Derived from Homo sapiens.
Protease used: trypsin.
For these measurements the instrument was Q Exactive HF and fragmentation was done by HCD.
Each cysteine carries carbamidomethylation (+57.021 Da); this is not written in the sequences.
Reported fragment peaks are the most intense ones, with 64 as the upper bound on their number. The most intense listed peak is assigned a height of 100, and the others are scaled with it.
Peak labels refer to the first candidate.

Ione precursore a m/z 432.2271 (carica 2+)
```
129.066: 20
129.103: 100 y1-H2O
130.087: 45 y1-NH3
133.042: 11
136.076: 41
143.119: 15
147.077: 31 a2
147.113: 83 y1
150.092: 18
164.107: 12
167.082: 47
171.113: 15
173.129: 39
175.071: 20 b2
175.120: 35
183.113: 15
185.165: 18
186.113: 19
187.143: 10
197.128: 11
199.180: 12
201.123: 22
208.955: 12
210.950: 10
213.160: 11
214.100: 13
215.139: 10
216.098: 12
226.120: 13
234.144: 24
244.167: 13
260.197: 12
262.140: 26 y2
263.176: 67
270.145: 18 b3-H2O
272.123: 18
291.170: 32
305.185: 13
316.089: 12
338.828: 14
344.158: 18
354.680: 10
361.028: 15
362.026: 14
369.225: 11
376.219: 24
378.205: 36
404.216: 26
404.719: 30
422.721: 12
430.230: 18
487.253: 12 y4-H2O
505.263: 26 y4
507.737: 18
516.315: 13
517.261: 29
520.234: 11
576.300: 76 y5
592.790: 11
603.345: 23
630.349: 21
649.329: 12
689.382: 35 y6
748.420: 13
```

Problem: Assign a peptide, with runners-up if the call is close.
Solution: SSLADKDK
Confidence in the match: 0.98
Alternative assignments: none

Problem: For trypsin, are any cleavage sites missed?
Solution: After K6; 1 in total.

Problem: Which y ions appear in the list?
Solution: y1, y2, y4, y5 and y6.

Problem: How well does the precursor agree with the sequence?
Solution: From the calculated m/z, 432.2271, an error of 0.0 ppm follows.

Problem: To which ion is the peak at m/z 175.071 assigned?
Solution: The m/z 175.071 peak is b2, meaning the first 2 residues (SS), charge 1+.